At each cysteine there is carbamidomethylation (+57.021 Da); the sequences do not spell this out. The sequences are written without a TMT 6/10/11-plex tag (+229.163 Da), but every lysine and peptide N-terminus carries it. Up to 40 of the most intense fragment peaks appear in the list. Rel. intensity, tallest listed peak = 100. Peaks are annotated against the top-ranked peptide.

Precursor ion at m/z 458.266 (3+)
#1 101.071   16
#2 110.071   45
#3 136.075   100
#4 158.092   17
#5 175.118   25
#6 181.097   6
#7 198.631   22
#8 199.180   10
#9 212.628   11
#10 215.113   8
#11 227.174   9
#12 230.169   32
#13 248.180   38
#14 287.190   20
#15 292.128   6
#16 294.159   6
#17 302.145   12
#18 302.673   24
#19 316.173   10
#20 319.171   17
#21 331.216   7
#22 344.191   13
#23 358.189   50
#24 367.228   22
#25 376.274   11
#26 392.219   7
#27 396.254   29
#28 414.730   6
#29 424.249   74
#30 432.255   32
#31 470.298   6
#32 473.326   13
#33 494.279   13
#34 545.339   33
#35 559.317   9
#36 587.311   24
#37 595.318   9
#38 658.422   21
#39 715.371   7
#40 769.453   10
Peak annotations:
mz,ion
175.118,y1
319.171,y3
432.255,y4
545.339,y5
658.422,y6
287.190,b1
424.249,b2
212.628,b2^2
587.311,b3
294.159,b3^2
715.371,b4
358.189,b4^2
414.730,b5^2
158.092,y1-NH3
215.113,y2-NH3
302.145,y3-NH3
769.453,y7-NH3
396.254,a2
559.317,a3
199.180,int LL-CO
227.174,int LL
292.128,int YQ
101.071,Q immonium
110.071,H immonium
136.075,Y immonium
230.169,tag ion
Leading candidate: GHYQLLLSGR (confident, 99%)
Mods: only the fixed ones
Calculated monoisotopic mass: 1371.7826 Da
Intensity explained: 76%
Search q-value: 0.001
From protein: E3 ubiquitin-protein ligase MYCBP2 (Mycbp2, Q7TPH6)
Taxon: Mus musculus
Order not shown by the fragments: S8-G9

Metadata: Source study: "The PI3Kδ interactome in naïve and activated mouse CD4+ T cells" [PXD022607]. Material from Mus musculus was analysed. Streptavidin pull-down of p110δ-AviTag or control from lysates; in-gel trypsin digestion; TMT10plex labelling; high-pH reversed-phase fractionation; nLC-MS/MS on Q Exactive Plus with HCD. Sample details: material: CD4+ T cell blasts; extract: streptavidin affinity purification; mixed: p110δ-AviTag vs control pull-down, unstimulated vs TCR-stimulated. The proteins had been digested by trypsin. The peptide ions were fragmented by HCD; the mass spectrometer was Q Exactive Plus.